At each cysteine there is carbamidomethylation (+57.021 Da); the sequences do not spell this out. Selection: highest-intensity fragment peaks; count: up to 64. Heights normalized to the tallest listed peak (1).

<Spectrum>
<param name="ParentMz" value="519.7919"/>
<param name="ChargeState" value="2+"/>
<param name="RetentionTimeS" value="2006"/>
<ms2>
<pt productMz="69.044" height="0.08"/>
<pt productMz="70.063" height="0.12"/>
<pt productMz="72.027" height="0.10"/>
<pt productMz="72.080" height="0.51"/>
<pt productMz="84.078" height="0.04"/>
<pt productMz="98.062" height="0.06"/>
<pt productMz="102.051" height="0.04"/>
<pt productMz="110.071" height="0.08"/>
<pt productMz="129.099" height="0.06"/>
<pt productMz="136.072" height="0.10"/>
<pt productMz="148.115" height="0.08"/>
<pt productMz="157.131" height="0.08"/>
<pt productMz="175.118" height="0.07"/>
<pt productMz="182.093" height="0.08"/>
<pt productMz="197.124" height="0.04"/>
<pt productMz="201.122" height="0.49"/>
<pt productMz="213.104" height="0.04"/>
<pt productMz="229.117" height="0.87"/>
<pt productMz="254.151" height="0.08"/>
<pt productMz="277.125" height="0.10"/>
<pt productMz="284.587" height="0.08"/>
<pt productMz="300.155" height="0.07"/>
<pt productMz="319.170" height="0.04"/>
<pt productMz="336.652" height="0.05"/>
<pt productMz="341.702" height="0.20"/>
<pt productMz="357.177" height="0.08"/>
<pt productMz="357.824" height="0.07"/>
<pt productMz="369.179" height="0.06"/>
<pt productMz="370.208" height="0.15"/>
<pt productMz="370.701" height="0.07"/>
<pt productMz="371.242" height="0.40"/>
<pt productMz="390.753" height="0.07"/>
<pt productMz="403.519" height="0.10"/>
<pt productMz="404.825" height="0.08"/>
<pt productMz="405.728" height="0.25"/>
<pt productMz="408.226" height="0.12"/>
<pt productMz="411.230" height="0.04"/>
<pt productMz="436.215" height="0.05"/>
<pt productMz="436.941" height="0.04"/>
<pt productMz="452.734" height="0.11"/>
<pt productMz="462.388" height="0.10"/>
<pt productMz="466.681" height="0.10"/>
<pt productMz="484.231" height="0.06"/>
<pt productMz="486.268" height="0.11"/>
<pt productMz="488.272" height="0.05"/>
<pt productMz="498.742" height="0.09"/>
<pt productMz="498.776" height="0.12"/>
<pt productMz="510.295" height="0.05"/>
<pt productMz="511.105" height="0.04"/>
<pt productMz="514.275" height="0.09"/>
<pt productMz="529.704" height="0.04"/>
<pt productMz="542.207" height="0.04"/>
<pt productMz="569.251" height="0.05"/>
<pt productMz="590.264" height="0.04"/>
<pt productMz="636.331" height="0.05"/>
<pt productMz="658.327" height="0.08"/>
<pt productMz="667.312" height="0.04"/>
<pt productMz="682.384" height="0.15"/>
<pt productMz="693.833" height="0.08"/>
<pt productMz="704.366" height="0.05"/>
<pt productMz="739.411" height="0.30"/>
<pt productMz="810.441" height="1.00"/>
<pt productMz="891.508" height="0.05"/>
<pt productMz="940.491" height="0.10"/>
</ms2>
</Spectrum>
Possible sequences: {"VEAGPVDPVR": "90%"}
Modifications: none
Formula: C45H75N13O15
Precursor error: +18.0 ppm
Intensity explained: 61%
Backbone bonds with an ion: 6 of 9
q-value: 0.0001
Organism: Haloferax mediterranei
Measured neutral mass: 1037.569 Da
Order not fixed by the main ion series: V1-E2, P5-V6, P8-V9
Assigned peaks: 70.06 (immonium P); 72.08 (immonium V); 175.12 (y1); 201.12 (a2); 229.12 (b2); 254.15 (int GPV); 300.16 (b3); 341.70 (y6++); 357.18 (b4); 369.18 (int GPVD); 370.21 (y7++); 371.24 (y3); 405.73 (y8++); 436.22 (b5-H2O); 486.27 (y4); 682.38 (y6); 739.41 (y7); 810.44 (y8)

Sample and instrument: The material is from Haloferax mediterranei ATCC 33500. Digestion protease: trypsin. Fragmentation = CID.